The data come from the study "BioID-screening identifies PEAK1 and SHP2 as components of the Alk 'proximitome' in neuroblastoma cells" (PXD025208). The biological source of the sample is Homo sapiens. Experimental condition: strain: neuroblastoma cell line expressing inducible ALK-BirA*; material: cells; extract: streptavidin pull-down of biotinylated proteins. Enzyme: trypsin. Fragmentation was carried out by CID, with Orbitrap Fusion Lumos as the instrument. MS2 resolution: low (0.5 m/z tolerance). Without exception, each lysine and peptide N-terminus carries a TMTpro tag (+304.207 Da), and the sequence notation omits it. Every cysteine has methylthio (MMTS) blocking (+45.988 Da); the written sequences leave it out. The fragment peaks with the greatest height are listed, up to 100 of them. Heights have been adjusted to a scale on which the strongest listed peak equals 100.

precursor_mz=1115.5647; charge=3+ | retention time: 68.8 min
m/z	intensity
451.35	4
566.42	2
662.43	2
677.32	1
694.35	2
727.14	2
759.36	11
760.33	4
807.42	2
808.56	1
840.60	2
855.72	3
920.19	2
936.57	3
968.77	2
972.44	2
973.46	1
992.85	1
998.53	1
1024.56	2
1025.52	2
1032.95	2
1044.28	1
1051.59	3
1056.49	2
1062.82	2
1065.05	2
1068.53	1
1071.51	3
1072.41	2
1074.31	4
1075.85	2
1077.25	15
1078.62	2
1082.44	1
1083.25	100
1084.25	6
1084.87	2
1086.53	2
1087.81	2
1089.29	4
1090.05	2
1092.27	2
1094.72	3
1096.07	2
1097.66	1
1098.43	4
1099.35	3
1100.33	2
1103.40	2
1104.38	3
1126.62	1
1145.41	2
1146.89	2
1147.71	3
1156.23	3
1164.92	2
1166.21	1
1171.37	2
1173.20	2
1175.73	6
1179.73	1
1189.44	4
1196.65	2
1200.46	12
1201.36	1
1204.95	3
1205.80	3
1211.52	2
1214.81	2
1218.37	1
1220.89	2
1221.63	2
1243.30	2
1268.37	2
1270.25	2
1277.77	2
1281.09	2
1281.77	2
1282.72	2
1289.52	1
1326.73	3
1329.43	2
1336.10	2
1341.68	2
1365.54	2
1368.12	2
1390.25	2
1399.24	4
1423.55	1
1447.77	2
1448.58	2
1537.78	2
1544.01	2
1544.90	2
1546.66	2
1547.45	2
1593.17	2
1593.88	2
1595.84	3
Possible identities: {"IEKFQS[Phospho]EEQQQTEDELQDK": "very likely, 90%"}
Chemical formula: C122[13C]21H230N29[15N]6O53P; Monoisotopic mass: 3343.6642 Da; Precursor mass error: +2.4 ppm; Intensity explained: 11%; Cleavages seen: 8 of 18; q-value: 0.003; Neutral mass: 3343.672 Da
Peak labels: y1 at 451.35, b6-H3PO4++ at 662.43, y3 at 694.35, b9-H3PO4++ at 855.72, y5 at 936.57, b10++ at 968.77, y6 at 1051.59, b13++ at 1147.71, b14-H3PO4++ at 1156.23, b15-H3PO4++ at 1220.89, y8 at 1281.77, y8 isotope at 1282.72, b17++ at 1390.25, b18++ at 1447.77, y10 at 1537.78